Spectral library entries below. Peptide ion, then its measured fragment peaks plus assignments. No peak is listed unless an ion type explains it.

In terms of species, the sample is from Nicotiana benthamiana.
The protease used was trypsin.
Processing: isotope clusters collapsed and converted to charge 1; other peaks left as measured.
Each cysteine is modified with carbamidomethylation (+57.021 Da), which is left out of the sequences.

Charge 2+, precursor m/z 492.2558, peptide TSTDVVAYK
129.102	100	y1-H2O
130.086	19	y1-NH3
136.076	25	imm(Y)
147.113	51	y1
161.092	44	a2
171.076	14	b2-H2O
189.087	29	b2
310.175	18	y2
381.214	20	y3
480.282	15	y4
579.350	13	y5
694.378	24	y6
795.423	48	y7
882.457	18	y8
Probability: 0.99

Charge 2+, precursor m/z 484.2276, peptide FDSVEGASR
112.087	1	imm(R-NH3)
120.081	100	imm(F)
158.092	1	y1-NH3
159.113	12	int. SV-CO
175.119	6	y1
187.071	1	int. EG
187.107	6	int. SV
203.066	2	int. DS
229.118	1	int. VE
235.108	35	a2
245.093	1	b2-H2O
245.125	3	y2-NH3
262.151	5	y2
263.103	45	b2
332.124	22	b3-H2O
333.188	3	y3
350.135	18	b3
373.183	2	y4-NH3
390.210	46	y4
431.194	3	b4-H2O
501.241	8	y5-H2O
502.230	2	y5-NH3
519.252	89	y5
618.320	25	y6
687.341	6	y7-H2O
705.352	99	y7
802.366	8	y8-H2O
820.379	52	y8
Probability: 0.99

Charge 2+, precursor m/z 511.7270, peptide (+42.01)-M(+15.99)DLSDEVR
102.055	15	imm(E)
162.058	10	a1
175.119	37	y1
190.053	83	b1
241.082	7	b2-CH4SO
274.187	13	y2
305.080	26	b2
403.229	12	y3
518.257	6	y4
605.288	58	y5
718.372	27	y6
833.398	100	y7
Probability: 0.99

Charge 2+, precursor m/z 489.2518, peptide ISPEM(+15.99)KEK
129.102	4	y1-H2O
130.086	1	y1-NH3
147.113	4	y1
173.128	15	a2
185.092	1	int. SP
201.123	16	b2
227.103	1	int. PE
374.139	1	int. PEM(+15.99)
423.705	1	y7-H2O^2+
551.286	3	y4
631.273	2	int. PEM(+15.99)KE
680.329	4	y5
713.382	21	y6-CH4SO
759.370	8	y6-H2O
777.380	100	y6
800.414	7	y7-CH4SO
864.413	34	y7
Probability: 0.99